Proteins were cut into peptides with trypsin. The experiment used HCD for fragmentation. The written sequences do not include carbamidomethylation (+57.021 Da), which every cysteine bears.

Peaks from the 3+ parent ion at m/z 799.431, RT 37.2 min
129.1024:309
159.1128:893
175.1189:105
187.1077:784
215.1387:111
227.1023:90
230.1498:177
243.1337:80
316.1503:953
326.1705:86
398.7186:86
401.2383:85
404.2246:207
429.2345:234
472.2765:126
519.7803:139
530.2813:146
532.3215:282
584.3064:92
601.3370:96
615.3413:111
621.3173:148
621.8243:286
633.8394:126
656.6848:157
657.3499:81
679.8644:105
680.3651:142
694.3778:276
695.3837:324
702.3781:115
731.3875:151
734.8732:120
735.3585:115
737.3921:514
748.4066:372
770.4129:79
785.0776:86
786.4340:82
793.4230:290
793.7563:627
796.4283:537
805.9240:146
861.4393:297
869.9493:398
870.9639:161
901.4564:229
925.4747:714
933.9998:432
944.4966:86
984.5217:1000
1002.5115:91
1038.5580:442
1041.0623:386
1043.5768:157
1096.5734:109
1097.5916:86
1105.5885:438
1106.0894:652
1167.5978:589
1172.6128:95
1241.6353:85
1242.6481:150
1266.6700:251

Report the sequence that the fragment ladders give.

A neutral mass of 2395.271 Da follows from the precursor at m/z 799.431 with charge 3+.

y series, C-terminal end first, starting from the mass of water plus a proton (19.018):
y1 175.1189: +156.1011 = R
y3 404.2246: +229.1057 = a gap (could be Q + T, in either order)
y4 532.3215: +128.0969 = K
y5 695.3837: +163.0622 = Y
y6 796.4283: +101.0446 = T
y7 925.4747: +129.0464 = E
y8 1038.5580: +113.0833 = L/I
y9 1167.5978: +129.0398 = E
y10 1266.6700: +99.0722 = V
Going from the last y ion to the whole peptide (MH+): 1129.61 = unidentified residues

The b-ion series, read from the N-terminus, with a start of 1.007 (one proton):
b2 187.1077: +186.1004 = a gap (could be S + V, in either order)
b3 316.1503: +129.0426 = E
b4 429.2345: +113.0842 = L/I
b5 530.2813: +101.0468 = T
b7 786.4340: +256.1527 = a gap (could be K + Q, in either order)
b8 901.4564: +115.0224 = D
b9 1002.5115: +101.0551 = T

From b 1002.5115, y 1266.6700 and the neutral mass: 128.10 = K

What the steps support is (186.1004 Da)ELT(256.1527 Da)DTKVELETYK(229.1057 Da)R; they leave the rest open. Each L may be isoleucine.

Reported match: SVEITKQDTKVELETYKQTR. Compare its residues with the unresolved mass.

186.1004: SV, 186.100 by calculation
256.1527: KQ, 256.154 by calculation
229.1057: QT, 229.106 by calculation
Peptide mass: 2395.259 Da (calculated).

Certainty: 0.99
Interpreted peaks: a2+ = 159.1128, y1+ = 175.1189, b2+ = 187.1077, IT internal = 215.1387, TK internal = 230.1498, EI internal = 243.1337, b3+ = 316.1503, y6++ = 398.7186, a4+ = 401.2383, y3+ = 404.2246, b4+ = 429.2345, EITK internal = 472.2765, y8++ = 519.7803, b5+ = 530.2813, y4+ = 532.3215, y9++ = 584.3064, b11++ = 615.3413, y10++ = 633.8394, b12++ = 679.8644, b12++ iso1 = 680.3651, y17+++ = 694.3778, y5+ = 695.3837, y18+++ = 737.3921, y12++ = 748.4066, y19+++ = 770.4129, b7+ = 786.4340, prec-H2O+++ = 793.4230, prec-NH3+++ = 793.7563, y6+ = 796.4283, y13++ = 805.9240, y14-NH3++ = 861.4393, y14++ = 869.9493, b8+ = 901.4564, y7+ = 925.4747, y15++ = 933.9998, y16++ = 984.5217, b9+ = 1002.5115, y8+ = 1038.5580, y17++ = 1041.0623, y18-H2O++ = 1096.5734, y18++ = 1105.5885, y18++ iso1 = 1106.0894, y9+ = 1167.5978, y10+ = 1266.6700